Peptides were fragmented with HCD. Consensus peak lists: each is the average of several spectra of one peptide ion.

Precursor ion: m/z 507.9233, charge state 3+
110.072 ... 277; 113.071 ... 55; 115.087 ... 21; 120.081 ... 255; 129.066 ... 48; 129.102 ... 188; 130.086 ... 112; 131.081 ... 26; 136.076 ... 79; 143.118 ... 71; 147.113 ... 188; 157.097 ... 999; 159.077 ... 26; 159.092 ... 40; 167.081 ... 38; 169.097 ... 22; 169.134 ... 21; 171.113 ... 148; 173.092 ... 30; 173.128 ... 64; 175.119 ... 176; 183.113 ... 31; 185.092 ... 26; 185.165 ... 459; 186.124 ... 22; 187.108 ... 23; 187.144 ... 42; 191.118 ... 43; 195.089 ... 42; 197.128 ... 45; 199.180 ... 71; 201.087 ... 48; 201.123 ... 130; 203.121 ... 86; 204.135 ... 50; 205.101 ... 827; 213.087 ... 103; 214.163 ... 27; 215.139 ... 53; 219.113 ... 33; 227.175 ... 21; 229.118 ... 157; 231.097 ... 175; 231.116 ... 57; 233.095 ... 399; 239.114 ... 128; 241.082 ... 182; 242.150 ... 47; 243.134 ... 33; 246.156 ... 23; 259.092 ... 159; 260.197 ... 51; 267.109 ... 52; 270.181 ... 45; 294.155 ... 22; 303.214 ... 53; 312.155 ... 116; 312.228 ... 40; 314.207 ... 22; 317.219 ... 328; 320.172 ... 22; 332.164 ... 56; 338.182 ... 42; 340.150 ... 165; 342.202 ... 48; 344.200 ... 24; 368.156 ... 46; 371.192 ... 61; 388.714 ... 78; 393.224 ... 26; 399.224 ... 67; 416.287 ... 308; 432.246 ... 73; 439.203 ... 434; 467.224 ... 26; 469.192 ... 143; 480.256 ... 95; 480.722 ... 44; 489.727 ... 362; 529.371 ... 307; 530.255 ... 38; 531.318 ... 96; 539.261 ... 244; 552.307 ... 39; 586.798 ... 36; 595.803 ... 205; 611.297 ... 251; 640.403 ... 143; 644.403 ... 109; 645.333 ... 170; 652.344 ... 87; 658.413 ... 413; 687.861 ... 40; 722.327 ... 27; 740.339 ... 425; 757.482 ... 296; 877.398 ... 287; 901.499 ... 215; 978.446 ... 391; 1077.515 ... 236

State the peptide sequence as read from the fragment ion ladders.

Since the precursor at m/z 507.9233 has charge 3+, its neutral mass is 1520.748 Da.

Take water plus a proton (19.018) as the start and read the y series from the C-terminus:
y1 175.119: +156.101 = R
y2 246.156: +71.037 = A
y3 393.224: +147.068 = F
y4 480.256: +87.032 = S
y5 611.297: +131.041 = M
y6 740.339: +129.042 = E
y7 877.398: +137.059 = H
y8 978.446: +101.048 = T
y9 1077.515: +99.069 = V
Difference between MH+ and the last y ion: 444.24 = a gap, not read here

b ions: N-terminus first, starting mass one proton (1.007):
b2 233.095: +232.088 = possibly M + T (order not shown)
b3 332.164: +99.069 = V

Across the two ladders, b 332.164 to the complement of y 1077.515: 113.08 = L/I

Result: <232.088>VLVTHEMSFAR, incomplete where a mass is shown. Each L may be isoleucine.

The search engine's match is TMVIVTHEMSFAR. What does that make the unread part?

TM accounts for the 232.088 gap (calc. 232.088).
Whole peptide: calculated 1520.748 Da, measured 1520.748.

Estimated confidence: secure, 99%
Annotated peaks:
| m/z | ion |
|---|---|
| 175.119 | y1 |
| 246.156 | y2 |
| 393.224 | y3 |
| 480.256 | y4 |
| 611.297 | y5 |
| 740.339 | y6 |
| 877.398 | y7 |
| 439.203 | y7 2+ |
| 978.446 | y8 |
| 489.727 | y8 2+ |
| 1077.515 | y9 |
| 539.261 | y9 2+ |
| 595.803 | y10 2+ |
| 645.333 | y11 2+ |
| 233.095 | b2 |
| 332.164 | b3 |
| 722.327 | y6-H2O |
| 480.722 | y8-H2O 2+ |
| 530.255 | y9-H2O 2+ |
| 586.798 | y10-H2O 2+ |
| 205.101 | a2 |
| 312.228 | int(VIV) |
| 314.207 | int(IVT) |
| 320.172 | int(VTH-H2O) |
| 338.182 | int(VTH) |
| 344.200 | int(MVI) |
| 368.156 | int(THE) |
| 467.224 | int(VTHE) |
| 110.072 | H immonium |
| 120.081 | F immonium |